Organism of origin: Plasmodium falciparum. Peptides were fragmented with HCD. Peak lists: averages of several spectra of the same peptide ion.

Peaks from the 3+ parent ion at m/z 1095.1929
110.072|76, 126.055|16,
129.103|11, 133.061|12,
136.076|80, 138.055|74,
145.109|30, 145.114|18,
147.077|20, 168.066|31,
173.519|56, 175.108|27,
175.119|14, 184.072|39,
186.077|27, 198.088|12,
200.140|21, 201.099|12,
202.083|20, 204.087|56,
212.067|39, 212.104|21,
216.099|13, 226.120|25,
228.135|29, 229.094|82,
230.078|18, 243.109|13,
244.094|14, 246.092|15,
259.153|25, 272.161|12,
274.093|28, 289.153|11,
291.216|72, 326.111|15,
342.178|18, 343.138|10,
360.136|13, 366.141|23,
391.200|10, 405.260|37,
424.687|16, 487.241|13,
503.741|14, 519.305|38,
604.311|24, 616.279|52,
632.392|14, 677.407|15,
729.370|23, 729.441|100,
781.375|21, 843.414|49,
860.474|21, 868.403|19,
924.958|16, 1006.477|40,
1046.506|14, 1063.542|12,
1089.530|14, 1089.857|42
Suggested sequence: (+144.10)-NNNELNYIQSTLHYNQMSDNNINNK(+144.10)
Match probability: 0.99
Runners-up: none in contention
Molecular formula: C132[13C]6H215N41[15N]2O48S
Explained intensity: 39%
Cleavages seen: 13 of 24
Residues whose order the peaks leave open: I8-L12, H13-Y14, N15-D19
Ions assigned: 291.216 y(1); 405.260 y(2); 519.305 y(3); 632.392 y(4); 860.474 y(6); 868.403 y(13)(2+); 259.153 b(1); 487.241 b(3); 616.279 b(4); 729.370 b(5); 843.414 b(6); 1006.477 b(7); 924.958 b(14)(2+); 1089.530 prec-NH3(3+); 342.178 internal NNI; 391.200 internal LNY; 110.072 Imm-H; 136.076 Imm-Y; 145.109 cleaved tag; 1089.857 prec-NH3(3+) isotope